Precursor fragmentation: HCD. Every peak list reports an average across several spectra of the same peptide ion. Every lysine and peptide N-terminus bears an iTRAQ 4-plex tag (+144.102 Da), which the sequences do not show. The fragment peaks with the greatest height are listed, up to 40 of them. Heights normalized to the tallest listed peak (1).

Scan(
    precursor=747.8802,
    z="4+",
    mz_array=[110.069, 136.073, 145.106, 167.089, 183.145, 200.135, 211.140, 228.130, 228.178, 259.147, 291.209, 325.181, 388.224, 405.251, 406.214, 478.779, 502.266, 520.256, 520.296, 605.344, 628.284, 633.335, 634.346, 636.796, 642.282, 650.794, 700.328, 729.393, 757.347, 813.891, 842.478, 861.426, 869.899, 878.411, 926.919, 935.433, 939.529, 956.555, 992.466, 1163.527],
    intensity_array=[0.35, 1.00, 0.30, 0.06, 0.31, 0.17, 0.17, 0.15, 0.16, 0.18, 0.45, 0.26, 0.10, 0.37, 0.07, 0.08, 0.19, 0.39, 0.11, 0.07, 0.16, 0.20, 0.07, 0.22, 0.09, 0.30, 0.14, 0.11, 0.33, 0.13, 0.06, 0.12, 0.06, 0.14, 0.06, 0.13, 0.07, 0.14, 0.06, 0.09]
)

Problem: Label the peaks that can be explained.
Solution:
m/z 136.073: Y immonium
m/z 291.209: y1
m/z 520.256: b3
m/z 405.251: y2
m/z 110.069: H immonium
m/z 757.347: b12^2
m/z 183.145: internal PL-CO
m/z 145.106: intact tag
m/z 650.794: b10^2
m/z 325.181: internal PLN
m/z 633.335: b4
m/z 259.147: b1
m/z 200.135: internal NI-CO
m/z 211.140: internal PL
m/z 228.130: internal NI
m/z 878.411: b14^2
m/z 956.555: y7
m/z 700.328: b11^2
m/z 935.433: b15^2
m/z 813.891: b13^2
m/z 861.426: b6
m/z 388.224: y2-NH3
m/z 642.282: b10-NH3^2
m/z 1163.527: b9
m/z 478.779: y7^2
m/z 605.344: a4
m/z 406.214: b2
m/z 939.529: y7-NH3
m/z 634.346: b4 13C
m/z 926.919: b15-NH3^2
m/z 869.899: b14-NH3^2
m/z 842.478: y6-NH3
m/z 992.466: b7

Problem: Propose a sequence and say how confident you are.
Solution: NFNINNMNGHVNLENYPLNINNK (0.99)

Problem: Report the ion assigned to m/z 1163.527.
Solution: m/z 1163.527 is assigned as b9, that is, the first 9 residues (NFNINNMNG), charge 1+.

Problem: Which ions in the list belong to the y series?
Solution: y1, y2 and y7.